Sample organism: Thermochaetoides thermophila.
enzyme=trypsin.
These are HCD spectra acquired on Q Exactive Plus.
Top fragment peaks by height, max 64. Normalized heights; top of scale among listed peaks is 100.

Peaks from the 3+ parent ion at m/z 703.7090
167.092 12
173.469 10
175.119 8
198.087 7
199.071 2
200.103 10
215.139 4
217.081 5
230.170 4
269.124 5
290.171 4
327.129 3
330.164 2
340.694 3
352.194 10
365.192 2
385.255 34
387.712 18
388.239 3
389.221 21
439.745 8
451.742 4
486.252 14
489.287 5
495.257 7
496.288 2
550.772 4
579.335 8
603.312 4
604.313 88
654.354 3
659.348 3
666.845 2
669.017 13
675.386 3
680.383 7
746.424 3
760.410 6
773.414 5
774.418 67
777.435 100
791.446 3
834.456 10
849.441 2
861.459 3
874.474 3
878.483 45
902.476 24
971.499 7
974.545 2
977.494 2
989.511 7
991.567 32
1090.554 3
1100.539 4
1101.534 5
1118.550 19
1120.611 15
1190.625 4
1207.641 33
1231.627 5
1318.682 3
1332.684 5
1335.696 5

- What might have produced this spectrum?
  1) (tmt)-SATDVAQSELTPTH(cam)PIR (0.90)

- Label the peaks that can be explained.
  y1: 175.12
y3: 385.26
y4: 579.34
y4^2+: 290.17
y5: 680.38
y5^2+: 340.69
y6: 777.44
y6^2+: 389.22
y7: 878.48
y7^2+: 439.75
y8: 991.57
y8^2+: 496.29
y9: 1120.61
y10: 1207.64
y11: 1335.70
b2: 388.24
b3: 489.29
b4: 604.31
b6: 774.42
b7: 902.48
b8: 989.51
b9: 1118.55
b10: 1231.63
b11: 1332.68
y6-NH3: 760.41
y8-NH3: 974.55
y10-NH3: 1190.63
y11-NH3: 1318.68
y11-H2O^2+: 659.35
b8-H2O: 971.50
b9-H2O: 1100.54
b9-NH3: 1101.53
a6: 746.42
a9: 1090.55
int(TD-H2O): 199.07
int(AQ): 200.10
int(LT): 215.14
int(TD): 217.08
int(SEL): 330.16
tag ion: 230.17